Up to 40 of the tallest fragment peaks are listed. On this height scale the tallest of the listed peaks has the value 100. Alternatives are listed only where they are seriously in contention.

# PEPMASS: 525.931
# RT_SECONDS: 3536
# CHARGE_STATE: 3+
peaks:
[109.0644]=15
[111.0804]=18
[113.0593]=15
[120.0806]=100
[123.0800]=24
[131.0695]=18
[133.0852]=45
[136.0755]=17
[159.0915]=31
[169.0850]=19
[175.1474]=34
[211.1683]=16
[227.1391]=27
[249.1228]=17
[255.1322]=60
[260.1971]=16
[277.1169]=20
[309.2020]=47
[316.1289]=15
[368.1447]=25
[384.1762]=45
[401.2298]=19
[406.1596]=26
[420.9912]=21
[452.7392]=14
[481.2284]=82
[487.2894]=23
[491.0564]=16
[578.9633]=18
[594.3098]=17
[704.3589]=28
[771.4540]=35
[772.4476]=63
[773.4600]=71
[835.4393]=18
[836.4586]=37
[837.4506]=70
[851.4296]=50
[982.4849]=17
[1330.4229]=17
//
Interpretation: [Delta:H(2)C(2)]-IDEPLMFEEWIK - 90%
Matched intensity: 38%
Backbone bonds with an ion: 7 of 11
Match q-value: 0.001
Observed mass: 1574.771 Da
Order not shown by the fragments: I1-D2, E8-W10, I11-K12
Peak identities:
| m/z | ion |
|---|---|
| 120.0806 | F immonium |
| 159.0915 | W immonium |
| 227.1391 | a2 |
| 255.1322 | b2 |
| 260.1971 | y2 |
| 384.1762 | b3 |
| 406.1596 | int(FEE) |
| 481.2284 | b4 |
| 594.3098 | b5 |
| 704.3589 | y5 |
| 851.4296 | y6 |

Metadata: Derived from Drosophila melanogaster. Conditions of this sample: material: larval hemolymph; genotype: fat body Mgat2-V5-TurboID (Golgi-targeted); treatment: wing disc ablation. The sample was digested using trypsin. Fragmentation: HCD; instrument: Q Exactive.